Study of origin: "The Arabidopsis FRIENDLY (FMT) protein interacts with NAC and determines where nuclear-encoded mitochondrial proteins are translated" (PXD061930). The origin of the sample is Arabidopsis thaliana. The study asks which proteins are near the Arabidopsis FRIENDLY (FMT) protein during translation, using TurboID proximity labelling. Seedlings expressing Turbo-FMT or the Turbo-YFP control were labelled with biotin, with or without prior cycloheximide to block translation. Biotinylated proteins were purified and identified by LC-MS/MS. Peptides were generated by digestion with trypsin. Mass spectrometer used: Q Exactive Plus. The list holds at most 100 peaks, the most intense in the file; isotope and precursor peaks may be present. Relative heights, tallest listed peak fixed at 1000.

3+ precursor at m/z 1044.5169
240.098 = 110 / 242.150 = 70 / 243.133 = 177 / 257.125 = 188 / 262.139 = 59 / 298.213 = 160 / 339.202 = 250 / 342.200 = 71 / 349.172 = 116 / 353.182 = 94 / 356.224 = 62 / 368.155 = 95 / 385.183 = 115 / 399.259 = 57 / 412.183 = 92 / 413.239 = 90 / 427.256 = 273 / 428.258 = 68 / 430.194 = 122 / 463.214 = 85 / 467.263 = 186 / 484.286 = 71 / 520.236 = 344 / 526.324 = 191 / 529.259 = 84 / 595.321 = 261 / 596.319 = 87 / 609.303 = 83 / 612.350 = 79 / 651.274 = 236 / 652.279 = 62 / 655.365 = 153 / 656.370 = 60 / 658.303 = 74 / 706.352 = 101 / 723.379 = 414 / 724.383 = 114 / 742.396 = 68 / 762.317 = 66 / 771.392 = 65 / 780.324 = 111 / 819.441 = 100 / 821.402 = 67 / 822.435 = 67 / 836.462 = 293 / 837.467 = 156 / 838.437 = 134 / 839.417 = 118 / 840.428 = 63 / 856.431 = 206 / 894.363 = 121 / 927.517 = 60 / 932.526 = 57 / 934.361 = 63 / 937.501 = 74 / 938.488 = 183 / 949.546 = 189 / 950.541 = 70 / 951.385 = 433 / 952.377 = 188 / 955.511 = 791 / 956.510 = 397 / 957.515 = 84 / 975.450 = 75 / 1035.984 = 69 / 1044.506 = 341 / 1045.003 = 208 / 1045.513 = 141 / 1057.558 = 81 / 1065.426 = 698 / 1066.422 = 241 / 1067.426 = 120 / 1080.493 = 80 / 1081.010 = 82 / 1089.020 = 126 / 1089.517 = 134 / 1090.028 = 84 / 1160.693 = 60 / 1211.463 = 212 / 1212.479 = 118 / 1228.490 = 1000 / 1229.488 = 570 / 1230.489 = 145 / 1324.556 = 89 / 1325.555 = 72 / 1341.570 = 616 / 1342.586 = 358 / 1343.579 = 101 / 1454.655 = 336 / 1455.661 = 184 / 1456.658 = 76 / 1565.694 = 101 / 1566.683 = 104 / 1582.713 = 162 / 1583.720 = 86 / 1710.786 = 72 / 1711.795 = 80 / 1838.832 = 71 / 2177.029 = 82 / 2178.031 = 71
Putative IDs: {"ALLEVESNVPIQQQQLLYNGNEMGNSDK": 0.99}
Calculated monoisotopic mass: 3130.5241 Da
Error: +1.5 ppm
Intensity explained: 75%
Cleavages seen: 22 of 27
Peaks accounted for: 262.139 [y2], 349.172 [y3], 463.214 [y4], 520.236 [y5], 651.274 [y6], 780.324 [y7], 894.363 [y8], 951.385 [y9], 1065.426 [y10], 1228.490 [y11], 1341.570 [y12], 1454.655 [y13], 1582.713 [y14], 1710.786 [y15], 1838.832 [y16], 2177.029 [y19], 1089.020 [y19²⁺], 298.213 [b3], 427.256 [b4], 526.324 [b5], 655.365 [b6], 742.396 [b7], 856.431 [b8], 955.511 [b9], 762.317 [y7-H2O], 934.361 [y9-NH3], 1211.463 [y11-NH3], 1324.556 [y12-NH3], 1565.694 [y14-NH3], 838.437 [b8-H2O], 839.417 [b8-NH3], 937.501 [b9-H2O], 938.488 [b9-NH3], 399.259 [a4], 927.517 [a9], 242.150 [internal-IQ], 243.133 [internal-LE], 257.125 [internal-QQ], 339.202 [internal-PIQ], 342.200 [internal-LEV], 385.183 [internal-QQQ], 430.194 [internal-VESN], 467.263 [internal-PIQQ], 595.321 [internal-PIQQQ], 723.379 [internal-PIQQQQ], 428.258 [b4 M+1], 596.319 [internal-PIQQQ M+1], 652.279 [y6 M+1], 656.370 [b6 M+1], 724.383 [internal-PIQQQQ M+1], 840.428 [b8-NH3 M+1], 956.510 [b9 M+1], 957.515 [b9 M+2], 1066.422 [y10 M+1], 1067.426 [y10 M+2], 1089.517 [y19²⁺ M+1], 1090.028 [y19²⁺ M+2], 1229.488 [y11 M+1], 1230.489 [y11 M+2], 1325.555 [y12-NH3 M+1], 1455.661 [y13 M+1], 1456.658 [y13 M+2], 1583.720 [y14 M+1], 1711.795 [y15 M+1], 2178.031 [y19 M+1]